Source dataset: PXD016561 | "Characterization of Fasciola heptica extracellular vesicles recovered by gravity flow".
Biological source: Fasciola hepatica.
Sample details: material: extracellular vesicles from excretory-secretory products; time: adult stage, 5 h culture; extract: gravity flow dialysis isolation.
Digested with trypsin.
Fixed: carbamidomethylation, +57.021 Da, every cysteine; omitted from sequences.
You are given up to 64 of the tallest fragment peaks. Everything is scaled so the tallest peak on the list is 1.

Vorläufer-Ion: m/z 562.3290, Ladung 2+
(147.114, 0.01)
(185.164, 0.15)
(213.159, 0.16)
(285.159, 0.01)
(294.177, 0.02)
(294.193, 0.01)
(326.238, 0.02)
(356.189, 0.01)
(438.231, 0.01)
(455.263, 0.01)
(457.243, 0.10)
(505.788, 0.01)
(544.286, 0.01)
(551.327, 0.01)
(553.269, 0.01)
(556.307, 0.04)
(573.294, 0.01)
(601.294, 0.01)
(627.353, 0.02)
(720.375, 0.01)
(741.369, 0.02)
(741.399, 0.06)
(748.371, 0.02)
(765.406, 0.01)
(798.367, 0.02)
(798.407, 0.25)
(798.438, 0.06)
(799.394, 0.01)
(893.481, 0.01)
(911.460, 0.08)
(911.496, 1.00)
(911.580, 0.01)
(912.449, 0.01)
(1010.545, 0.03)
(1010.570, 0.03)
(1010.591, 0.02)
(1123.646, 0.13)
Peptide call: LVLGNAVYFK
Confidence in the match: firm
Neutral mass: 1122.643 Da | Residues the ladder does not order: none
Ions assigned: 147.114 -> y_1, 185.164 -> a_2, 213.159 -> b_2, 294.177 -> y_2, 326.238 -> b_3, 356.189 -> int. LGNA, 457.243 -> y_3, 505.788 -> y_9 2+, 551.327 -> b_6-NH3, 556.307 -> y_4, 627.353 -> y_5, 741.399 -> y_6, 798.407 -> y_7, 911.496 -> y_8, 1010.570 -> y_9, 1123.646 -> p